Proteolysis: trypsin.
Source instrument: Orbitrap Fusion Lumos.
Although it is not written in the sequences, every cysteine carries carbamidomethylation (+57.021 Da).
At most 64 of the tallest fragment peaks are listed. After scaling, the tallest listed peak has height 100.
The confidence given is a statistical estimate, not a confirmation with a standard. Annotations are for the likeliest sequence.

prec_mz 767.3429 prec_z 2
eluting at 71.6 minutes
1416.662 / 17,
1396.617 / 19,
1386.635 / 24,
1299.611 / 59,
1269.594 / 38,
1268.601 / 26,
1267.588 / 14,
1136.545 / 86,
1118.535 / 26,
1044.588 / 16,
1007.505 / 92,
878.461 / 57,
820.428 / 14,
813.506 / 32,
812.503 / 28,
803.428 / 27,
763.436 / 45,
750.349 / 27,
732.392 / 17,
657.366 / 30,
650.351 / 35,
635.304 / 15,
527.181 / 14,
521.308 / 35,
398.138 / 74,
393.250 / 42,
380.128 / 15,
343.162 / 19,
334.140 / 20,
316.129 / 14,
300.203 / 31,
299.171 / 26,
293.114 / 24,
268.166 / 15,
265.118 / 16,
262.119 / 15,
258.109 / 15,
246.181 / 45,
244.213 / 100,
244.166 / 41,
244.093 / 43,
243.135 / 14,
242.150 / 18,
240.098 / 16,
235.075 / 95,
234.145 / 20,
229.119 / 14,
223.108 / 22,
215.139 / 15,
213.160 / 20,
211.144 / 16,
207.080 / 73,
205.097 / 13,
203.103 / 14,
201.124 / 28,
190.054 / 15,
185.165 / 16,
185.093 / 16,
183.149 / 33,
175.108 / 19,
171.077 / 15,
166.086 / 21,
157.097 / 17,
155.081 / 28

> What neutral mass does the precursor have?
Mass (neutral) 1532.671 Da, computed as (m/z − 1.00728) × 2.

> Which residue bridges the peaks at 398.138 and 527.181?
Observed difference: 129.043. Matching residue: glutamate (E). Residue mass: 129.043.

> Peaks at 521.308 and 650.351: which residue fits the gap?
A difference of 129.043 is observed; it matches glutamate (E), residue mass 129.043.

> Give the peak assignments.
246.181 is y2 +VK; 393.250 is y3 +F; 521.308 is y4 +Q; 650.351 is y5 +E; 763.436 is y6 +L; 878.461 is y7 +D; 1007.505 is y8 +E; 1136.545 is y9 +E; 1299.611 is y10 +Y; 1386.635 is y11 +S; 235.075 is b2 +M(+15.99)S; 398.138 is b3 +Y; 527.181 is b4 +E; 1118.535 is y9-H2O; 171.077 is b2-CH4SO; 334.140 is b3-CH4SO; 380.128 is b3-H2O; 207.080 is a2; 201.124 is int(DL-CO); 215.139 is int(LE-CO); 229.119 is int(DL); 240.098 is int(EQ-H2O); 243.135 is int(LE); 258.109 is int(EQ); 265.118 is int(YE-CO); 293.114 is int(YE)

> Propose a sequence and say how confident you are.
{"M(+15.99)SYEEDLEQFVK": "99%"}

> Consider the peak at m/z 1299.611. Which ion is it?
The ion y10 accounts for m/z 1299.611: the last 10 residues (YEEDLEQFVK), charge 1+.